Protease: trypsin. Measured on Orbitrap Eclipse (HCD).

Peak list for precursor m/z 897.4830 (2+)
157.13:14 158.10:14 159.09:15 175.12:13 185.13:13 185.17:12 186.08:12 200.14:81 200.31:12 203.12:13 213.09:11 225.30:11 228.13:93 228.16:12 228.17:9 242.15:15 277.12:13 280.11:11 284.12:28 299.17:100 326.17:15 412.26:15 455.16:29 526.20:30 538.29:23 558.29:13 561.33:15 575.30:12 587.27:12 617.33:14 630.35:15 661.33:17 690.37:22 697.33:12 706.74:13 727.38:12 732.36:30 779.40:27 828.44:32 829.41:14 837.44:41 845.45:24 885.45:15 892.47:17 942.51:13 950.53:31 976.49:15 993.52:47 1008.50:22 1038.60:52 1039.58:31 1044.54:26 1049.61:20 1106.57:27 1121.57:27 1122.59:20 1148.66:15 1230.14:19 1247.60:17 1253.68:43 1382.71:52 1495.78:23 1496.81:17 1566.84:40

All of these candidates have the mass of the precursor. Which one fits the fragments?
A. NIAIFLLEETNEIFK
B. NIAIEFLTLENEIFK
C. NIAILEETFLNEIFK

B.

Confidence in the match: 0.99
Interpreted peaks:
m/z 200.14: a2
m/z 228.13: b2
m/z 299.17: b3
m/z 412.26: b4
m/z 779.40: y6
m/z 892.47: y7
m/z 976.49: y8-NH3
m/z 993.52: y8
m/z 1253.68: y10
m/z 1382.71: y11
m/z 1495.78: y12
m/z 1566.84: y13